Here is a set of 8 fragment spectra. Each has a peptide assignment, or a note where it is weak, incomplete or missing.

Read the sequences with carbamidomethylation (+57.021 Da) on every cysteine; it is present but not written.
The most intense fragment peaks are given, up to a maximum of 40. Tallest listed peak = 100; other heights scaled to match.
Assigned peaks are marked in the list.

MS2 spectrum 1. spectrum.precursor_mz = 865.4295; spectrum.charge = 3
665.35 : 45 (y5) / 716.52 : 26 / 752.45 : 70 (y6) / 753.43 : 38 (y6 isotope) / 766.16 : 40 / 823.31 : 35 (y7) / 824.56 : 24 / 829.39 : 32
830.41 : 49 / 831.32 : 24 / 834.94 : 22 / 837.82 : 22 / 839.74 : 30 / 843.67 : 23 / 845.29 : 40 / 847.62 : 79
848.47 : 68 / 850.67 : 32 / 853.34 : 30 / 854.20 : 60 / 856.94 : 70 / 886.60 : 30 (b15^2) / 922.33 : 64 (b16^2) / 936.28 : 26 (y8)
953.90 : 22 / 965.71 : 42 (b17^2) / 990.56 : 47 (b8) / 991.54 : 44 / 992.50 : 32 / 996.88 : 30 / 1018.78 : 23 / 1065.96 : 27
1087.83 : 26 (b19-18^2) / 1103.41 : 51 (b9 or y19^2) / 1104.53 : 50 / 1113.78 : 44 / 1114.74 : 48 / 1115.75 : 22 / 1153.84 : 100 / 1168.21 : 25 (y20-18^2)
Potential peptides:
  QLM[Oxidation]EELTELPVMVELASDFLDR [0.70]
  QLMEELTELPVM[Oxidation]VELASDFLDR [0.20]

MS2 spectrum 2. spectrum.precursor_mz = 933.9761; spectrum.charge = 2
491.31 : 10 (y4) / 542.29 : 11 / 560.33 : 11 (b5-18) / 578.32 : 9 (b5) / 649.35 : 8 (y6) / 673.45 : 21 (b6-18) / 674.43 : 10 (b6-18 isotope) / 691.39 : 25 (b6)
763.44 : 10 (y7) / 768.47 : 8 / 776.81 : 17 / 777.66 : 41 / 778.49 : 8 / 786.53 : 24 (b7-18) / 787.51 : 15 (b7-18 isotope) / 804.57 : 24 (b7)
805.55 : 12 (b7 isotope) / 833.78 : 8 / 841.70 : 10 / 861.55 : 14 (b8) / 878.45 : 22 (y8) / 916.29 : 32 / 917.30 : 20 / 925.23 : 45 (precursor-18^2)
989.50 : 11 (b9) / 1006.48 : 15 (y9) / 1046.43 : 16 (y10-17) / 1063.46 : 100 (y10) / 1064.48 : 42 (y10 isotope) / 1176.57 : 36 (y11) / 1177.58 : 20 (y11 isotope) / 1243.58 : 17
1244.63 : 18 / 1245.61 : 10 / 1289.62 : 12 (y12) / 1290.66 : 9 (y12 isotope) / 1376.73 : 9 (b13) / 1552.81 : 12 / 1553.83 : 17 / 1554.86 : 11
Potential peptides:
  SLYTLILGQDNSADQTK [0.99]
Modifications: none
Calculated mass: 1865.9371 Da
Share of listed intensity explained: 69%

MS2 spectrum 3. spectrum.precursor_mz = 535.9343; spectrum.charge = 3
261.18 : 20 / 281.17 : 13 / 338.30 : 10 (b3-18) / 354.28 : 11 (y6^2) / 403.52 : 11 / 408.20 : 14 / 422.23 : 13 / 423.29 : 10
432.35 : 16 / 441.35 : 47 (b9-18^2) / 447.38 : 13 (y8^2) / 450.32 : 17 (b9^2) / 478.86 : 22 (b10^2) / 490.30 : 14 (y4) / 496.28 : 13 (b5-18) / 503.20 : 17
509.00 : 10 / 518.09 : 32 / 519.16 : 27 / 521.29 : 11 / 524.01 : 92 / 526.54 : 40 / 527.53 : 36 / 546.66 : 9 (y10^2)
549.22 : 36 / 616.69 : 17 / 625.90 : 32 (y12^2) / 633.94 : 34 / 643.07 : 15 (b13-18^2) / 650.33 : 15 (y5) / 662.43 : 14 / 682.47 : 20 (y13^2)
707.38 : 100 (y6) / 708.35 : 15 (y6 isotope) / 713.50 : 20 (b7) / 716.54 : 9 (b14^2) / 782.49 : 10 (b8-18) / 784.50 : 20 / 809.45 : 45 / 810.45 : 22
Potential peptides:
  EILGTAQSVGCSVER [0.99]
Modifications: only the fixed ones
Calculated mass: 1604.7828 Da
Share of listed intensity explained: 42%

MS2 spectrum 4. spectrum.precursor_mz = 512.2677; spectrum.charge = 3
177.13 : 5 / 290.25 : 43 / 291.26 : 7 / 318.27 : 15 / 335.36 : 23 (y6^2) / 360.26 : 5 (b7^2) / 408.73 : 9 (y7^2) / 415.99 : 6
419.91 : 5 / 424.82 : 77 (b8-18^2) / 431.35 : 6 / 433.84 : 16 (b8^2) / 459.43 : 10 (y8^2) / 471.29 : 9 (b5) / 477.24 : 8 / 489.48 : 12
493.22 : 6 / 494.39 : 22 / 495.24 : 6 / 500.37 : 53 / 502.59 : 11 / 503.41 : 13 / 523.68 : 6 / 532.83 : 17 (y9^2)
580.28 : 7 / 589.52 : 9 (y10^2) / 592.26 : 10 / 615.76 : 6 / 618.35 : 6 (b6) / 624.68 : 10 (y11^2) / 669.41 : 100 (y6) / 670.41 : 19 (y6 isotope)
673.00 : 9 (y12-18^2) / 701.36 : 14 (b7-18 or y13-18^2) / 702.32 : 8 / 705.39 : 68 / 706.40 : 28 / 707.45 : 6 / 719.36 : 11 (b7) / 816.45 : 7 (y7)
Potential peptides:
  DGNAIFTFPNTPIK [0.90]
Modifications: none
Calculated mass: 1533.7827 Da
Share of listed intensity explained: 50%

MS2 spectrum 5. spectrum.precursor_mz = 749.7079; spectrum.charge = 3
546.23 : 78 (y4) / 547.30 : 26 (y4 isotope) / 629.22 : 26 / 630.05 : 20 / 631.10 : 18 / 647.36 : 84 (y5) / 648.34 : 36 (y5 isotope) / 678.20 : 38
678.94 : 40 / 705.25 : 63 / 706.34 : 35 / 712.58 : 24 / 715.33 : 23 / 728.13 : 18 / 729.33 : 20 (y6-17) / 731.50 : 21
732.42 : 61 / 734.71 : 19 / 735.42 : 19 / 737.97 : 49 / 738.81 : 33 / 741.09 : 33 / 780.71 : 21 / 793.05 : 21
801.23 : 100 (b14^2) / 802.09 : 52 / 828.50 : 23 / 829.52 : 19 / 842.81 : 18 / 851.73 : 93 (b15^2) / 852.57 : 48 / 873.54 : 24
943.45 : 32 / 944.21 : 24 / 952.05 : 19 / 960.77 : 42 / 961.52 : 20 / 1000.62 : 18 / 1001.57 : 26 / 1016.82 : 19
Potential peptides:
  FVVDIDKNIDINDVTPNCR [0.60]

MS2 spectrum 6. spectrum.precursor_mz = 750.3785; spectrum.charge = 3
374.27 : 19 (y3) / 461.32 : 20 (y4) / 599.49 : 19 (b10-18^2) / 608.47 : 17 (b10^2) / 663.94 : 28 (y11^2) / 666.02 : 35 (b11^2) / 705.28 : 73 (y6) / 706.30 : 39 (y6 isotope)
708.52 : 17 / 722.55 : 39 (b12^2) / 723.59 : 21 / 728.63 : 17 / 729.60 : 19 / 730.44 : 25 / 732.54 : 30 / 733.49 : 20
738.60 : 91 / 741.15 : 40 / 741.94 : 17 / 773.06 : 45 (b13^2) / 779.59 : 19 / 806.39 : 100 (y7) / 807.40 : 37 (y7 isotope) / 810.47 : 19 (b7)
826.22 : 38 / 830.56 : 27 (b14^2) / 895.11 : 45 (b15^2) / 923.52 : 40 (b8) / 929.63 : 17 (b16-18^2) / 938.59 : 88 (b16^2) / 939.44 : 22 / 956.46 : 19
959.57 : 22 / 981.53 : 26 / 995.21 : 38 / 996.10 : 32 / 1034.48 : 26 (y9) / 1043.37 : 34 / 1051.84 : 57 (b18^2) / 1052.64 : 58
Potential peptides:
  DLKPENLLYEDLTDESNLK [0.99]
Modifications: none
Calculated mass: 2248.1111 Da
Share of listed intensity explained: 57%

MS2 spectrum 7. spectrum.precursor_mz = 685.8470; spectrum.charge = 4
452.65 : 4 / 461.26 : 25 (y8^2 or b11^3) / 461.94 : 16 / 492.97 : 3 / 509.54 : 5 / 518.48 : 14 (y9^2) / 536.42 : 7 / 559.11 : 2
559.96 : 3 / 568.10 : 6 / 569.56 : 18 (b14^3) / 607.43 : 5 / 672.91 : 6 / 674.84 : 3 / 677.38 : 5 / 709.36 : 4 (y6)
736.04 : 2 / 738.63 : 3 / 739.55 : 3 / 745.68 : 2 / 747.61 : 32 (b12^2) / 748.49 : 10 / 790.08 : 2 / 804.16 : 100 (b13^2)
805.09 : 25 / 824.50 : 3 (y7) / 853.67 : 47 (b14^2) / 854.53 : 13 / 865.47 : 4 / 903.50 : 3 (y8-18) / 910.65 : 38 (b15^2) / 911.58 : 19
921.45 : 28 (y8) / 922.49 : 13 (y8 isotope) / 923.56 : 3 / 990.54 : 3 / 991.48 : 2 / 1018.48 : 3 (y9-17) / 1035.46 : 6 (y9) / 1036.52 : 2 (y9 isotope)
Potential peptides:
  CKDDVFTHLYTLIVNPDNSYVVK [0.90]
Modifications: only the fixed ones
Calculated mass: 2739.3578 Da
Share of listed intensity explained: 68%

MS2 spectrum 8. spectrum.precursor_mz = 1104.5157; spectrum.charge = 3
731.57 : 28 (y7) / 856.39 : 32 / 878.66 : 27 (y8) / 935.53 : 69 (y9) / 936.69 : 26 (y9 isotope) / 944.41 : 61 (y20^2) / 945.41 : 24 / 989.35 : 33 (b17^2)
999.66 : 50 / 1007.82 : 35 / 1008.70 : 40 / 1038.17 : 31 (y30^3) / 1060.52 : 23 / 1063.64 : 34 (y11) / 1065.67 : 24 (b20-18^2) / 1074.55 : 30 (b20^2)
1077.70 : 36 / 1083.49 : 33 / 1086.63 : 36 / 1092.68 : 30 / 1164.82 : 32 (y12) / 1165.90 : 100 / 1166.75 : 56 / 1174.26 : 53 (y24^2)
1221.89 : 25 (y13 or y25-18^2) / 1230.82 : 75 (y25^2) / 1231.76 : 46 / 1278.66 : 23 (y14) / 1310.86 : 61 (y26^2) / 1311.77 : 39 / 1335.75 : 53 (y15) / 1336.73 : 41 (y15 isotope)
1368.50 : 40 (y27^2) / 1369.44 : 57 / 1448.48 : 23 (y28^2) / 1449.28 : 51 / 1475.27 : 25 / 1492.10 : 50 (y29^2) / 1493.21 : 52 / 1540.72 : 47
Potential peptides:
  EAESCDCIQGFQLTHSLGGGTGAGM[Oxidation]GTLLISK [0.90]
  EAESCDCLQGFQLTHSLGGGTGSGMGTLLISK [0.10]
Modifications: oxidation on M25
Calculated mass: 3310.5268 Da
Share of listed intensity explained: 51%

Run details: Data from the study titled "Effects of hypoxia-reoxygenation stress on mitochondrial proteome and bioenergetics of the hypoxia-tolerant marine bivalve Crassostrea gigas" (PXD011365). The sample under study is from Magallana gigas. Recorded for this sample: material: gill mitochondria; extract: phosphoprotein-enriched mitochondrial proteins. Protein digestion was performed with trypsin. The fragment scans are low resolution (about ±0.5 m/z).